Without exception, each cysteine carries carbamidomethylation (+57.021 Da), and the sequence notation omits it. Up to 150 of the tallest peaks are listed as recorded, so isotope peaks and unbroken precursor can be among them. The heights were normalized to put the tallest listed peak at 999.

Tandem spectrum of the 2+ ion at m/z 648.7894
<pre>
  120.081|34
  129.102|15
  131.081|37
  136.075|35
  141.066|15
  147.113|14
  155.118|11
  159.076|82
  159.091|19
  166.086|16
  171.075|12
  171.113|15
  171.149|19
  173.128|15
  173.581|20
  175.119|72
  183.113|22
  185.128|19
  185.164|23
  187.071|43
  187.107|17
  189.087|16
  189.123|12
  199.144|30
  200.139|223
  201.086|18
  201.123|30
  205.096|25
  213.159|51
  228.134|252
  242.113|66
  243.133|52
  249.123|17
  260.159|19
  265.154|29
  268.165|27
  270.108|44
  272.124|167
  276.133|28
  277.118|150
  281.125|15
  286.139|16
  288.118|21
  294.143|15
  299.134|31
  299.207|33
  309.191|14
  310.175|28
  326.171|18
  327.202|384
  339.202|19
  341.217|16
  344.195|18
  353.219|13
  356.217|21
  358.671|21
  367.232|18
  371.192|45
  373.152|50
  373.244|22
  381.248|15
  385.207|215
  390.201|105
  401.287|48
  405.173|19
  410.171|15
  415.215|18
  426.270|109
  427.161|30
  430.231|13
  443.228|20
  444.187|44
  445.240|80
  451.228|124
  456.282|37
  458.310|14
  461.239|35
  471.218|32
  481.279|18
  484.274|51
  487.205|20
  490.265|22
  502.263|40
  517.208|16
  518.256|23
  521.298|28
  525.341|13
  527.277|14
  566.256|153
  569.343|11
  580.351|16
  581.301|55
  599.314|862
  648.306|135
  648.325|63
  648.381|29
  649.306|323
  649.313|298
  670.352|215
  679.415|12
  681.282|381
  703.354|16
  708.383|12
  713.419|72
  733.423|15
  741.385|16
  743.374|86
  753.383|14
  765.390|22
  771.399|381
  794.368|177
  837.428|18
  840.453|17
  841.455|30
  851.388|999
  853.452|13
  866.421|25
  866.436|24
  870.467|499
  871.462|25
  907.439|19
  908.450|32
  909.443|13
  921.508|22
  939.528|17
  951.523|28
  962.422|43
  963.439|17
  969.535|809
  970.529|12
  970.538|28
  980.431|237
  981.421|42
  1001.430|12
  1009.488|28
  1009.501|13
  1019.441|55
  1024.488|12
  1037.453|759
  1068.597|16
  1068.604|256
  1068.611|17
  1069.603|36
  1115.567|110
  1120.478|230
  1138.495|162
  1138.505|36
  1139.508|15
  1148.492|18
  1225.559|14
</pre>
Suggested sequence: ASTGEGLDDFER
Assignment confidence: confident, 99%
Molecular formula: C53H81N15O23; Monoisotopic mass: 1295.5630 Da; Error: +1.0 ppm; Cleavages seen: 9 of 11; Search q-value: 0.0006; Source protein: Signal recognition particle protein (ffh, A0A6N2TZT5); Location: 276-287; Taxon: Schaalia odontolytica; Observed mass: 1295.564 Da; Cleavage: one end was not made by the enzyme
Annotation: {"175.119": "y1", "451.228": "y3", "566.256": "y4", "681.282": "y5", "794.368": "y6", "851.388": "y7", "980.431": "y8", "1037.453": "y9", "1138.505": "y10", "159.076": "b2", "962.422": "y8-H2O", "1019.441": "y9-H2O", "141.066": "b2-H2O", "242.113": "b3-H2O", "299.134": "b4-H2O", "131.081": "a2", "270.108": "internal-TGE-H2O", "286.139": "internal-GLD", "288.118": "internal-TGE", "120.081": "immonium F", "1139.508": "y10+i"}

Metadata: The analysed material came from Schaalia odontolytica. The study asks how association with the ultrasmall epibiont Saccharibacteria (TM7) changes its host bacterium Schaalia odontolytica XH001 and its ability to induce periodontal inflammation. Cell wall proteomes of XH001 cultures with and without the TM7 epibiont (5 biological replicates each) were compared by nanoLC-MS/MS. Experimental condition: material: cell wall; medium: brain heart infusion (BHI) broth; time: 24 h growth; extract: mutanolysin-released cell wall proteins. The proteins underwent trypsin digestion. The instrument in this experiment was Orbitrap Fusion.